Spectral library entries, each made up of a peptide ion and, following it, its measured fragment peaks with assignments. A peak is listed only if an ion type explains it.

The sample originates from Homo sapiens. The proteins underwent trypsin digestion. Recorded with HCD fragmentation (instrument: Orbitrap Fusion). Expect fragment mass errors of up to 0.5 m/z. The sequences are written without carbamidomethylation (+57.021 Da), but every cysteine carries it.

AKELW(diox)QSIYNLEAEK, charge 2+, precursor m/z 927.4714
129.08	999	y1-H2O
136.12	193	imm Y
147.11	197	y1
200.20	412	b2
276.15	111	y2
311.14	86	b3-H2O
329.14	483	b3
347.19	344	y3
414.19	119	a4
442.27	298	b4
458.26	148	y4-H2O
476.19	329	y4
589.28	198	y5
660.32	146	b5
690.08	90	b11^2
703.36	241	y6
788.50	180	b6
866.49	450	y7
867.58	138	y7 isotope
918.72	117	precursor-H2O^2
979.61	149	y8
1066.63	275	y9
1067.61	142	y9 isotope
1194.63	105	y10
Confidence: fairly high, 90%